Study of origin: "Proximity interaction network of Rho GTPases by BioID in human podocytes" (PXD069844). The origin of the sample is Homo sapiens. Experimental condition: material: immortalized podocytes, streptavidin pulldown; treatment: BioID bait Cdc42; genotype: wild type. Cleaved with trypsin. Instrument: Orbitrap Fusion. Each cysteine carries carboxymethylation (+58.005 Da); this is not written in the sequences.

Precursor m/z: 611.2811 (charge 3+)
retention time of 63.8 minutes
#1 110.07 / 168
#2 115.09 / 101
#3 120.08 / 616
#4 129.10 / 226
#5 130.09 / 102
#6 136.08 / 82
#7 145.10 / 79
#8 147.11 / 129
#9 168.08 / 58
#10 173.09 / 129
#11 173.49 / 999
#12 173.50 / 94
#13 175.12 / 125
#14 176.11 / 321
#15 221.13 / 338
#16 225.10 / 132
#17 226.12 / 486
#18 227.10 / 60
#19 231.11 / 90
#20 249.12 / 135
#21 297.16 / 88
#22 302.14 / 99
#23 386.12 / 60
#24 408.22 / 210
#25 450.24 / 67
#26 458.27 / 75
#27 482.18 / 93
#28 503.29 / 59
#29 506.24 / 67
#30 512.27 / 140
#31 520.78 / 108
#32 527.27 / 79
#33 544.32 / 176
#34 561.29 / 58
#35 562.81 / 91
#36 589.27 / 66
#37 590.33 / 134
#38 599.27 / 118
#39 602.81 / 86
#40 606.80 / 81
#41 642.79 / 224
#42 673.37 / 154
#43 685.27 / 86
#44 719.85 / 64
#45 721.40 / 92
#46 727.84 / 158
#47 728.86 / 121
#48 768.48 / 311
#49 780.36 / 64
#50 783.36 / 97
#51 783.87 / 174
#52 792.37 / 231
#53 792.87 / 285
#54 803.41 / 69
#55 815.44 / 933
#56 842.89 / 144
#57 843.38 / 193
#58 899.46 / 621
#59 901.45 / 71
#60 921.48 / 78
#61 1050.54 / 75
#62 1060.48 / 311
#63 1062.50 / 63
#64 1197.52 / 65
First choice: FTEAVSHCPEEGQLAR
Posterior probability: 99%
Mods: only the fixed ones
Error: +0.4 ppm
Matched intensity: 42%
Bond coverage: 10 of 15
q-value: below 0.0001
Species: Homo sapiens
Annotated peaks:
immonium H: 110.07
immonium F: 120.08
y1: 175.12
a2: 221.13
b2-H2O: 231.11
b2: 249.12
internal-TEA: 302.14
internal-SHC: 386.12
y8(2+): 450.24
y5: 544.32
y10(2+): 599.27
y11(2+): 642.79
y6: 673.37
y13(2+): 727.84
y14-H2O(2+): 783.36
y14-NH3(2+): 783.87
y14(2+): 792.37
y14(2+) iso1: 792.87
y15(2+): 842.89
y15(2+) iso1: 843.38
y8: 899.46
y9: 1060.48
y10: 1197.52